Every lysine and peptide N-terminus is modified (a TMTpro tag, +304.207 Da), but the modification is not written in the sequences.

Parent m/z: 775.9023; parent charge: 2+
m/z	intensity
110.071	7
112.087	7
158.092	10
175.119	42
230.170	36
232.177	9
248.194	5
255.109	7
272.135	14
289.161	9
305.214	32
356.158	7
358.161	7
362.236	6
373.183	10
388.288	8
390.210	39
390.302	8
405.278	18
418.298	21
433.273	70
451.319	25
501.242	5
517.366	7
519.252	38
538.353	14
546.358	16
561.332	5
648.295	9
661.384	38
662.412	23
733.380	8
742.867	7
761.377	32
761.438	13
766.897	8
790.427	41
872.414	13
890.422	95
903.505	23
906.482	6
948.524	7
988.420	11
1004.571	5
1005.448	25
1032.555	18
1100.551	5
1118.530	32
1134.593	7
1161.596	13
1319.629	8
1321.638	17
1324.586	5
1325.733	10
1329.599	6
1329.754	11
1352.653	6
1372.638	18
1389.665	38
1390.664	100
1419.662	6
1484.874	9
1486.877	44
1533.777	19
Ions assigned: 175.119 is y1 +R | 289.161 is y2 +N | 390.210 is y3 +T | 519.252 is y4 +E | 648.295 is y5 +E | 761.377 is y6 +L | 890.422 is y7 +E | 1005.448 is y8 +D | 1118.530 is y9 +I | 433.273 is b1 +Q | 546.358 is b2 +I | 661.384 is b3 +D | 790.427 is b4 +E | 903.505 is b5 +L | 1032.555 is b6 +E | 1161.596 is b7 +E | 158.092 is y1-NH3 | 272.135 is y2-NH3 | 373.183 is y3-NH3 | 501.242 is y4-H2O | 872.414 is y7-H2O | 988.420 is y8-NH3 | 405.278 is a1 | 766.897 is precursor-H2O++ | 358.161 is internal IDE | 112.087 is immonium R-NH3 | 305.214 is whole tag
Best hit: QIDELEETNR
Confidence in the match: confident, 99%
Runners-up: none close
PTMs: only the fixed ones
Elemental formula: C58[13C]7H108N16[15N]2O25
Mass error: -0.5 ppm
Explained intensity: 55%
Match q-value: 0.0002
Protein match: Filamin A-interacting protein 1-like (Filip1l, Q6P6L0)
Species: Mus musculus
Measured neutral mass: 1549.790 Da

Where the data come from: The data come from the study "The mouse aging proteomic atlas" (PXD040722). organism=Mus musculus. Experimental condition: strain: C57BL/6J; genotype: wild type; mixed in run: ages 6, 15, 24 and 30 months. The peptides result from digestion with trypsin. MS/MS acquired on Orbitrap Fusion Lumos.